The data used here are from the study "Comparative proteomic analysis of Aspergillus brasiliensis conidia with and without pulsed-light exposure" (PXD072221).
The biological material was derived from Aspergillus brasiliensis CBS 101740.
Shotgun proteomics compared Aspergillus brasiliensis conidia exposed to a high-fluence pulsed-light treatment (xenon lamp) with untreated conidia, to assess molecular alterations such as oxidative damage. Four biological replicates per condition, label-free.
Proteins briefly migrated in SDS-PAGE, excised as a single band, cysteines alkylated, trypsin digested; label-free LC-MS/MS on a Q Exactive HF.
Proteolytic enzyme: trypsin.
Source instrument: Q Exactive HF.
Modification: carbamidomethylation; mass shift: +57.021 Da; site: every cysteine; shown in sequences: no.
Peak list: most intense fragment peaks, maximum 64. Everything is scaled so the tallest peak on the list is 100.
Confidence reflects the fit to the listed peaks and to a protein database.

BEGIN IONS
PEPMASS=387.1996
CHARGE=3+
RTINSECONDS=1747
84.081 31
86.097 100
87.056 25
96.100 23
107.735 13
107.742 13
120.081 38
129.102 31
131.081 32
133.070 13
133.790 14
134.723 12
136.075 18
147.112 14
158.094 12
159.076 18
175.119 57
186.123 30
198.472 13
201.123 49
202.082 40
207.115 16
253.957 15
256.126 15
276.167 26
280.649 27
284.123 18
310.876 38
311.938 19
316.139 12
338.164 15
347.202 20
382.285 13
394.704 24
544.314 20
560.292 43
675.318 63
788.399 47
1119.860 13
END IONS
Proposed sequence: ASNVLDFHTR [0.99]
Chemical formula: C50H78N16O16; Calculated mass: 1158.5782 Da; Mass error: -1.0 ppm; Share of listed intensity explained: 56%; Backbone bonds with an ion: 7 of 9; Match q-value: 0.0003; Protein: fumarate reductase (NADH) (ASPBRDRAFT_43079, A0A1L9UJ02); Precursor neutral mass: 1158.577 Da
Fragment matches: {"175.119": "y1", "276.167": "y2", "207.115": "y3++", "560.292": "y4", "280.649": "y4++", "675.318": "y5", "338.164": "y5++", "788.399": "y6", "394.704": "y6++", "159.076": "b2", "158.094": "y1-NH3", "131.081": "a2", "202.082": "int SN", "86.097": "L/I immonium", "87.056": "N immonium", "120.081": "F immonium"}